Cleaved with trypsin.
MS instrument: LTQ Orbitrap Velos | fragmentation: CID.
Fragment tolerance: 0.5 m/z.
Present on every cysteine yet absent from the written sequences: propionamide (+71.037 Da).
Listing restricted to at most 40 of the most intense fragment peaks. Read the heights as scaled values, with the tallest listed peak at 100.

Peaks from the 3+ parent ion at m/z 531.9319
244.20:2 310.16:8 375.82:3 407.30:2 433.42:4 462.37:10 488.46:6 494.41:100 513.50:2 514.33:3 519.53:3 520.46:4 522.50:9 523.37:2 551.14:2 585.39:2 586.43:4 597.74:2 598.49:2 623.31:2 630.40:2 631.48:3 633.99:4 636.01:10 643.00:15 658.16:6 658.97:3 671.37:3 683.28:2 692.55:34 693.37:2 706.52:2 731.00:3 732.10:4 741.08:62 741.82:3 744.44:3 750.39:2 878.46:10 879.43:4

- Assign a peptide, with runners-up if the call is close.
  IPLTMDGDKSPEYK (prob. 99%)

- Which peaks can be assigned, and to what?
  494.41: y13(3+), 741.08: y13(2+), 692.55: y12(2+), 643.00: b12(2+), 462.37: y8(2+), 636.01: y11(2+), 310.16: y2, 671.37: b6, 585.39: y10(2+), 623.31: y5

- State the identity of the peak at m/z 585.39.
  The peak at m/z 585.39 belongs to y10(2+), i.e. the last 10 residues (MDGDKSPEYK), charge 2+.

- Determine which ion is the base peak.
  At m/z 494.41 the ion is y13(3+), which denotes the last 13 residues (PLTMDGDKSPEYK), charge 3+.

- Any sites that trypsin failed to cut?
  1 missed: after K9.

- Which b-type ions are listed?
  b6 and b12.